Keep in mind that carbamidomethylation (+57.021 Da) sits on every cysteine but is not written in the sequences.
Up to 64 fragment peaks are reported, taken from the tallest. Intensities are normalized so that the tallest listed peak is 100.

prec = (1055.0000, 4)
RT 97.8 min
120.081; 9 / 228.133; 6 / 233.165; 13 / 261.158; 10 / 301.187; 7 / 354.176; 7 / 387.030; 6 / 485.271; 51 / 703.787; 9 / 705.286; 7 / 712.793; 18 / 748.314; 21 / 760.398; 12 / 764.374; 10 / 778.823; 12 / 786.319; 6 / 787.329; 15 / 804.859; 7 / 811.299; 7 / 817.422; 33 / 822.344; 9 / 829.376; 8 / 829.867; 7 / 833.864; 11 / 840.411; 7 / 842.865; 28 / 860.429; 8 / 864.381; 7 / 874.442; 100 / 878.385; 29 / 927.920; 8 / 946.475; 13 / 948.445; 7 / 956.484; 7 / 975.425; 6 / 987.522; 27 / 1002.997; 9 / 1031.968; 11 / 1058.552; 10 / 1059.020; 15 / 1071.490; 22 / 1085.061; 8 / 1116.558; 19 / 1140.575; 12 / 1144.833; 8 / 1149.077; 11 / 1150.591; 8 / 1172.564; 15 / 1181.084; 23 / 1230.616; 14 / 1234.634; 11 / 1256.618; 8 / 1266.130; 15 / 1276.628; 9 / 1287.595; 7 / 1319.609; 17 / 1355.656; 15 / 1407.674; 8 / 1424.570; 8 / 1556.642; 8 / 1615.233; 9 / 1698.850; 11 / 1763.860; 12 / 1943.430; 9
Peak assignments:
- y3 +GPK, 301.187
- y5 +PS, 485.271
- y7 +FQ, 760.398
- y8 +G, 817.422
- y9 +G, 874.442
- y10 +L, 987.522
- y11 +A, 1058.552
- y12 +W[Dioxidation], 1276.628
- y19^2+, 1059.020
- y36^3+, 1319.609
- b2 +LF, 261.158
- b14-H2O, 1556.642
- b14-H2O^2+, 778.823
- b15-H2O^2+, 842.865
- b16-H2O^2+, 878.385
- b17-H2O^2+, 927.920
- a2, 233.165
- int(VQ), 228.133
- Imm-F, 120.081
Candidates: {"LFPVCHDSDESDTAKAVEVQNKPMIEW[Dioxidation]ALGGFQPSGPK": "possible"}

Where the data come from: Biological source: Homo sapiens. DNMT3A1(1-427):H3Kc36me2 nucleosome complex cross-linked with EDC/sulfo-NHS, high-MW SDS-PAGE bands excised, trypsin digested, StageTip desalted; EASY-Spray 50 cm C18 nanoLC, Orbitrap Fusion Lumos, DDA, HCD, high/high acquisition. Conditions of this sample: material: recombinant DNMT3A1 (1-427) in complex with H3Kc36me2 nucleosomes; treatment: EDC/sulfo-NHS cross-linking; extract: gel bands above DNMT3A1 1-427, tryptic digest. Protease: trypsin. Source instrument: Orbitrap Fusion Lumos.